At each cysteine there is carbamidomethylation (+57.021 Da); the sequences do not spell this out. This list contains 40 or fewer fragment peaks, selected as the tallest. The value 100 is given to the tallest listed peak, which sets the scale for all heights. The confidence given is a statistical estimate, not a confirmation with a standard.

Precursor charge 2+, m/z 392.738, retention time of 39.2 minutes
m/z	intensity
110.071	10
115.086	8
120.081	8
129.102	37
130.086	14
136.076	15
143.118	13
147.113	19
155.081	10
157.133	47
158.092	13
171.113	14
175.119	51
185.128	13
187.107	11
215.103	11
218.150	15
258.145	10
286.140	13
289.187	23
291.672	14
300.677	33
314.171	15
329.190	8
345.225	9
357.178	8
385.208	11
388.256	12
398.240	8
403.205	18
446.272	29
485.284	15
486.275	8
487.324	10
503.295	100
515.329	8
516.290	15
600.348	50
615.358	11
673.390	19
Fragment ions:
175.119,y1 +R
345.225,y3 +GL
446.272,y4 +T
503.295,y5 +G
600.348,y6 +P
300.677,y6++
185.128,b2 +LA
158.092,y1-NH3
485.284,y5-H2O
291.672,y6-H2O++
157.133,a2
143.118,internal-GL-CO
155.081,internal-PG
171.113,internal-GL
Candidate: LAPGTGLR (high, 98%)
Modified residues: none | Formula: C34H61N11O10 | Source protein: DNA integrity scanning protein DisA (disA, P9WNW5) | Position in protein: 16-23 | Neutral mass: 783.461 Da | Stretches of unproven order: L1-A2, G6-L7

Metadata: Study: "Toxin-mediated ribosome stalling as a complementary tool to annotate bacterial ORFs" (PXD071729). Sample source (organism): Mycobacterium tuberculosis H37Rv. Protein digestion was performed with trypsin. The mass spectrometer was Orbitrap Eclipse.